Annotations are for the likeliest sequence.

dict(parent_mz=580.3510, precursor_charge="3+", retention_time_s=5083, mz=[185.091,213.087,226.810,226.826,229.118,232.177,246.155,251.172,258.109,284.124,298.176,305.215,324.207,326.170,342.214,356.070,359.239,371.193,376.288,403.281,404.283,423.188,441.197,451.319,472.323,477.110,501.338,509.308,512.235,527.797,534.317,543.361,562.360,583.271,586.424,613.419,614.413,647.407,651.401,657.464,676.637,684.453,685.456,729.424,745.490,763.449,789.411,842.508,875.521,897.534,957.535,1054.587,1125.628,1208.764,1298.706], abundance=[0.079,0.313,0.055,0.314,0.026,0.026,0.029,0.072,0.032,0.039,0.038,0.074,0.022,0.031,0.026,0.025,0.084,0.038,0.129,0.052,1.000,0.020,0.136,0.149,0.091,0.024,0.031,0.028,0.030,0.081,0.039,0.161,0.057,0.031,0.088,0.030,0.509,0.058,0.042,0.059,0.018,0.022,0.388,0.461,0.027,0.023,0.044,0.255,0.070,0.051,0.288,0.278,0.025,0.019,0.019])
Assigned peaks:
m/z 246.155: y(2) +AR
m/z 359.239: y(3) +I
m/z 472.323: y(4) +I
m/z 543.361: y(5) +A
m/z 729.424: y(7) +DA
m/z 842.508: y(8) +I
m/z 957.535: y(9) +D
m/z 1054.587: y(10) +P
m/z 527.797: y(10)++
m/z 404.283: b(1) +(tmtpro)-V
m/z 501.338: b(2) +P
m/z 614.413: b(3) +L
m/z 685.456: b(4) +A
m/z 897.534: b(6) +PD
m/z 342.214: y(3)-NH3
m/z 376.288: a(1)
m/z 586.424: a(3)
m/z 657.464: a(4)
m/z 185.091: int(PD-CO)
m/z 213.087: int(PD)
m/z 229.118: int(DI)
m/z 258.109: int(DAA)
m/z 284.124: int(APD)
m/z 326.170: int(PDI)
m/z 371.193: int(IDAA)
m/z 441.197: int(PDID)
m/z 512.235: int(PDIDA)
m/z 583.271: int(PDIDAA)
m/z 305.215: intact tag
Putative peptide: (tmtpro)-VPLAPDIDAAIIAR
Conf.: secure
PTMs: a TMTpro tag on the N-terminus; Chemical formula: C73[13C]7H136N18[15N]2O22; Error: -0.1 ppm; Intensity explained: 79%; Cleavages seen: 11 of 13; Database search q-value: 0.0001; Measured neutral mass: 1738.031 Da; Stretches of unproven order: D8-A9, A13-R14

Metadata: Digestion: trypsin. For these measurements the instrument was Orbitrap Fusion Lumos.